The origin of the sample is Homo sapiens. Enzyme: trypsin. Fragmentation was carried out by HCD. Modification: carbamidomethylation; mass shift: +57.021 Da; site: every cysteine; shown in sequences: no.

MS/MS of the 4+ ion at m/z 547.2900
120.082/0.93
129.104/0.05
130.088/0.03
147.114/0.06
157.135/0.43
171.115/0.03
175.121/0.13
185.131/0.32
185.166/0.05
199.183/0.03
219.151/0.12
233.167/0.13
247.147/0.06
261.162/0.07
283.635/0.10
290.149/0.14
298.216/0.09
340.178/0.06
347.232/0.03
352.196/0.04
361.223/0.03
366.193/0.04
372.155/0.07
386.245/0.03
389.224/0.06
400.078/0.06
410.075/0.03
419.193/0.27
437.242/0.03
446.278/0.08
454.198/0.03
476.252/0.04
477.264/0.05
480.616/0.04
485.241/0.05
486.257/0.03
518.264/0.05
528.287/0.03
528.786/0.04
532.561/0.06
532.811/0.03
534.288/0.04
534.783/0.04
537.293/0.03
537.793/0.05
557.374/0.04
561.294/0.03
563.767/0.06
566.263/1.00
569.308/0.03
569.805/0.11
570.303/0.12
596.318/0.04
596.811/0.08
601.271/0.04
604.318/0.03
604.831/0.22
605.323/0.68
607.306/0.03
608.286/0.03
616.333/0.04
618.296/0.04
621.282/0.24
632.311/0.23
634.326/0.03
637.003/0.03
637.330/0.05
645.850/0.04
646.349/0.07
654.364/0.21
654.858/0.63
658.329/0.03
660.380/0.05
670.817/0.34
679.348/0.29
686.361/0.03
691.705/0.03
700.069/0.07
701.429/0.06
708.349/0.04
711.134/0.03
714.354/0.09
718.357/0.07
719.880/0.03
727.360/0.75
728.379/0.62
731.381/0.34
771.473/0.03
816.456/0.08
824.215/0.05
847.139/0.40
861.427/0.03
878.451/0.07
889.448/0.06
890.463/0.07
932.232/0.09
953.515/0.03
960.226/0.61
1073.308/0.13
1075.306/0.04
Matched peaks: 147.11 is y1 | 347.23 is y3 | 557.37 is y5 | 701.43 is y7 | 816.46 is y8 | 953.52 is y9 | 477.26 is y9 2+ | 534.29 is y10 2+ | 569.81 is y11 2+ | 605.32 is y12 2+ | 654.86 is y13 2+ | 261.16 is b2 | 389.22 is b3 | 518.26 is b4 | 632.31 is b5 | 731.38 is b6 | 878.45 is b7 | 129.10 is y1-H2O | 130.09 is y1-NH3 | 561.29 is y11-NH3 2+ | 596.32 is y12-H2O 2+ | 596.81 is y12-NH3 2+ | 645.85 is y13-H2O 2+ | 646.35 is y13-NH3 2+ | 719.88 is y14-NH3 2+ | 890.46 is y17-H2O 2+ | 714.35 is b6-NH3 | 861.43 is b7-NH3 | 233.17 is a2 | 361.22 is a3 | 604.32 is a5 | 372.16 is int. QEN | 485.24 is int. IQEN | 120.08 is F immonium | 570.30 is y11 2+ isotope
Peptide candidates:
  FIQENVFVAANHN(+0.98)GSPLSIK [0.99]
Theoretical neutral mass: 2185.1168 Da; Precursor mass error: +6.5 ppm; Intensity explained: 35%; Bonds covered: 15 of 19; Protein's organism: Homo sapiens